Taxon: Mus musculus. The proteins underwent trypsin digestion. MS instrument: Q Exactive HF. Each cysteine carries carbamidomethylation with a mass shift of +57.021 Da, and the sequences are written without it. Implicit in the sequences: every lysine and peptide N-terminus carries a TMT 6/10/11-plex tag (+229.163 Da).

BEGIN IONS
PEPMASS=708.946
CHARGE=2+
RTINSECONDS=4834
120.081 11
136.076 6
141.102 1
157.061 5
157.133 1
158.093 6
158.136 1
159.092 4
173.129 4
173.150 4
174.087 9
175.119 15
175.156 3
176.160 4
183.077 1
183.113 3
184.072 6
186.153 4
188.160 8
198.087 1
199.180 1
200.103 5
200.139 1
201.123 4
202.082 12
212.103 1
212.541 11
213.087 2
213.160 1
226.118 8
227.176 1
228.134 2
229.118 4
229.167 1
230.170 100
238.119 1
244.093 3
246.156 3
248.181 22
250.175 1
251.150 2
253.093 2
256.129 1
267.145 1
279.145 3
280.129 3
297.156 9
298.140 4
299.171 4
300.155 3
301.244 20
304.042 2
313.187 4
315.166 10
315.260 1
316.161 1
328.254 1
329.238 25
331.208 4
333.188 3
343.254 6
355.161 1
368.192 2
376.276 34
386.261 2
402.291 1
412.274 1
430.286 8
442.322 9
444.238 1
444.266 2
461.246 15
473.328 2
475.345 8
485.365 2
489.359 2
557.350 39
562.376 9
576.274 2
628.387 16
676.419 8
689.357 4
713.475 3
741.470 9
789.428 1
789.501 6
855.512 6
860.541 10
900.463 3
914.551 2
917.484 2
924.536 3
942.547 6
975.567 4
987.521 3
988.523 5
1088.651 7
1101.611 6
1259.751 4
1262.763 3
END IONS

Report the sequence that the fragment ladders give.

The uncharged mass of the precursor at m/z 708.946 (2+) is 1415.877 Da.

Beginning at water plus a proton (19.018), read the y ions from the C-terminus:
y1 376.276: +357.258 = K(+229.16)
y2 475.345: +99.069 = V
y3 562.376: +87.031 = S
y4 676.419: +114.043 = N
y5 789.501: +113.082 = L/I
y6 860.541: +71.040 = A
y7 975.567: +115.026 = D
y8 1088.651: +113.084 = L/I
Remaining mass between the last y ion and MH+: 328.23 = V with the terminal +229.16

b ions in order from the N-terminus, measured from a proton (1.007):
b1 329.238: +328.231 = V with the terminal +229.16
b2 442.322: +113.084 = L/I
b3 557.350: +115.028 = D
b4 628.387: +71.037 = A
b5 741.470: +113.083 = L/I
b6 855.512: +114.042 = N
b7 942.547: +87.035 = S
MH+ minus water minus the last b ion: 456.33 = a gap consistent with K(+229.16) + V

For the matched peptide, VLDALNSVK, the calculated mass is 1415.875 Da. The ladders do not distinguish L from I.

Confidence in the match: 99%
Ions assigned:
230.170	tag ion
297.156	internal LNS-H2O
299.171	internal ALN
300.155	internal LDA
301.244	a1
315.166	internal LNS
329.238	b1
376.276	y1
442.322	b2
475.345	y2
557.350	b3
562.376	y3
628.387	b4
676.419	y4
713.475	a5
741.470	b5
789.501	y5
855.512	b6
860.541	y6
914.551	a7
924.536	b7-H2O
942.547	b7
975.567	y7
1088.651	y8